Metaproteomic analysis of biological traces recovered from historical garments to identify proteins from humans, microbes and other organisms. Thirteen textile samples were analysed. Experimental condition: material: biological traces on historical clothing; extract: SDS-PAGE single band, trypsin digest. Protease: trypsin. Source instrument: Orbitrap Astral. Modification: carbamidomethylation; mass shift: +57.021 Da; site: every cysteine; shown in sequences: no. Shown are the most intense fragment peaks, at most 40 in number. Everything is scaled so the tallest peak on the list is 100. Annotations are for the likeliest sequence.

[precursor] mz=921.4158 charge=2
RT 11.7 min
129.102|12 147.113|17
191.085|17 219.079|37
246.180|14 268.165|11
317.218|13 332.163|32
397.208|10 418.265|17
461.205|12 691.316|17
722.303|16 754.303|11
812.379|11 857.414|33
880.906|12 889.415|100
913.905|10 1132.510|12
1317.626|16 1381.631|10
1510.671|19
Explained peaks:
ion	m/z
y1-H2O	129.102
y1	147.113
a2	191.085
b2	219.079
y2	246.180
b3-CH4SO	268.165
y3	317.218
b3	332.163
b4-CH4SO	397.208
y4	418.265
b4	461.205
y13(2+)	691.316
b14-H2O(2+)	754.303
y15(2+)	812.379
prec-CH4SO(2+)	889.415
y11-CH4SO	1132.510
y13-CH4SO	1317.626
y13	1381.631
y14	1510.671
Interpretation: M(ox)ALEGKDDNEM(ox)GTTAVK, probable, 90%
Modifications: oxidation on M1 and oxidation on M11 | Elemental formula: C73H124N20O31S2 | Order not shown by the fragments: M1-A2, G5-T13